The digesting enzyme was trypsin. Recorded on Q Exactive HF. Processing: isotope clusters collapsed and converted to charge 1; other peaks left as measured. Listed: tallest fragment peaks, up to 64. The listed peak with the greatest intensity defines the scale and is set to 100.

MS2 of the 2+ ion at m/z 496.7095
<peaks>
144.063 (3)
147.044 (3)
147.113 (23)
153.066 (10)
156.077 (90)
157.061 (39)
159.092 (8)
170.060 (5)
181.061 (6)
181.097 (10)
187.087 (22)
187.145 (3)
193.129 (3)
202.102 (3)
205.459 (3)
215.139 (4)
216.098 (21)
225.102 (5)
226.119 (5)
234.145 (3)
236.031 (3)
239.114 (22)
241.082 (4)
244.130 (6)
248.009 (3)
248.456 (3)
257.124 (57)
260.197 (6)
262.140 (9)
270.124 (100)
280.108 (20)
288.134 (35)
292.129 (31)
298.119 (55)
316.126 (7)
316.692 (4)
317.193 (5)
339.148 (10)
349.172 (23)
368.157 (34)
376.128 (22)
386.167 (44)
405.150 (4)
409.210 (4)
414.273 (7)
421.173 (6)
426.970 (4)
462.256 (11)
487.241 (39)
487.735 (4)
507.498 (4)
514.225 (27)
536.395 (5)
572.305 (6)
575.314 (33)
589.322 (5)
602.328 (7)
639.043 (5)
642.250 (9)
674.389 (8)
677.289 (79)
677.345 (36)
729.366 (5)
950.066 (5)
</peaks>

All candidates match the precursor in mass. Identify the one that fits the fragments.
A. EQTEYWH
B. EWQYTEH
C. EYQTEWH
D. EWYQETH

D = EWYQETH.

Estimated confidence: very strong
Matched peaks: 156.08 = y1, 677.29 = y5, 257.12 = y2, 298.12 = b2-H2O, 386.17 = y3, 288.13 = a2, 368.16 = y3-H2O, 292.13 = internal-YQ, 514.23 = y4, 239.11 = y2-H2O, 339.15 = y5^2, 159.09 = imm(W), 316.13 = b2, 421.17 = internal-YQE